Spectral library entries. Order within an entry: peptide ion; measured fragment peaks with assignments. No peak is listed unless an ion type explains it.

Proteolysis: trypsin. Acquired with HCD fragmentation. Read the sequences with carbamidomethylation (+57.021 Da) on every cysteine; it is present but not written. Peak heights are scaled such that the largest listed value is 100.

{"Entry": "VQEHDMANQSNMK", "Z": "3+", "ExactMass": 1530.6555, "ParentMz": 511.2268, "data": {"110.072": [100, "H immonium"], "129.103": [60, "y1-H2O"], "130.087": [44, "y1-NH3"], "147.113": [63, "y1"], "202.083": [25, "internal SN"], "211.108": [15, "b2-NH3"], "228.135": [24, "b2"], "239.115": [16, "internal EH-CO"], "243.110": [12, "internal NQ"], "249.099": [26, "internal EH-H2O"], "253.093": [34, "internal HD"], "267.109": [32, "internal EH"], "278.153": [48, "y2"], "305.135": [48, "b5^2"], "364.125": [28, "internal EHD-H2O"], "375.170": [13, "y3-NH3"], "382.136": [31, "internal EHD"], "392.194": [29, "y3"], "479.229": [82, "y4"], "494.237": [11, "b4"], "579.740": [10, "y10-NH3^2"], "588.250": [24, "y10^2"], "589.274": [15, "y5-H2O"], "590.262": [34, "y5-NH3"], "607.288": [29, "y5"], "609.264": [70, "b5"], "704.306": [20, "y6-NH3"], "707.794": [16, "y12-H2O^2"], "708.293": [34, "y12-NH3^2"], "721.331": [47, "y6"], "740.303": [25, "b6"], "775.343": [13, "y7-NH3"], "792.373": [25, "y7"], "811.341": [24, "b7"], "923.413": [14, "y8"], "925.392": [11, "b8"], "1021.413": [17, "y9-NH3"], "1038.434": [23, "y9"]}}
Posterior probability: 99%

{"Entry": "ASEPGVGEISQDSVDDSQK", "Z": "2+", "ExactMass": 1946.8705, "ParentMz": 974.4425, "data": {"141.066": [11, "b2-H2O"], "147.113": [15, "y1"], "155.081": [32, "internal PG"], "159.076": [11, "b2"], "254.150": [34, "internal PGV"], "270.108": [22, "b3-H2O"], "362.203": [24, "y3"], "440.214": [36, "internal PGVGE"], "442.197": [14, "b5"], "477.232": [24, "y4"], "541.259": [19, "b6"], "553.299": [18, "internal PGVGEI"], "592.257": [42, "y5"], "778.359": [31, "y7"], "830.885": [100, "y16^2"], "893.376": [20, "y8"], "1004.404": [16, "y9-NH3"], "1108.465": [62, "y10"], "1407.628": [85, "y13"], "1660.751": [22, "y16"]}}
Posterior probability: 99%

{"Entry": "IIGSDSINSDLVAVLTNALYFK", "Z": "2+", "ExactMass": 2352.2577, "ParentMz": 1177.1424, "data": {"199.181": [49, "a2"], "227.177": [40, "b2"], "228.137": [21, "internal IN"], "284.197": [16, "b3"], "294.182": [47, "y2"], "299.174": [24, "internal NAL"], "373.173": [23, "internal IGSD"], "400.221": [21, "internal LTNA"], "430.192": [25, "internal DSIN"], "457.246": [60, "y3"], "545.292": [19, "a6"], "555.281": [53, "b6-H2O"], "570.329": [35, "y4"], "573.291": [25, "b6"], "641.359": [30, "y5"], "668.366": [18, "b7-H2O"], "686.375": [23, "b7"], "755.406": [30, "y6"], "856.460": [68, "y7"], "969.539": [100, "y8"], "1068.609": [47, "y9"], "1139.648": [97, "y10"], "1238.730": [34, "y11"], "1351.809": [31, "y12"], "1466.836": [28, "y13"], "1553.862": [35, "y14"], "1667.897": [46, "y15"], "1668.906": [54, "y15 isotope"]}}
Posterior probability: 99%

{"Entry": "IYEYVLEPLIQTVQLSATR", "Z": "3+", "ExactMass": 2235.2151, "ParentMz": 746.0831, "data": {"175.119": [29, "y1"], "183.150": [46, "internal PL-CO"], "199.108": [29, "internal EP-CO"], "211.145": [48, "internal PL"], "215.139": [50, "internal LE-CO"], "227.103": [24, "internal EP"], "242.149": [22, "internal IQ"], "243.134": [42, "internal LE"], "249.161": [67, "a2"], "277.155": [58, "b2"], "293.114": [61, "internal YE"], "406.191": [25, "b3"], "434.235": [58, "y4"], "456.177": [21, "internal YEY"], "547.326": [51, "y5"], "569.261": [29, "b4"], "658.351": [43, "y6-NH3"], "663.882": [31, "y12^2"], "668.334": [28, "b5"], "675.379": [100, "y6"], "774.448": [50, "y7"], "875.498": [99, "y8"], "910.464": [28, "b7"], "986.524": [63, "y9-NH3"], "1003.555": [96, "y9"], "1326.793": [33, "y12"]}}
Posterior probability: 99%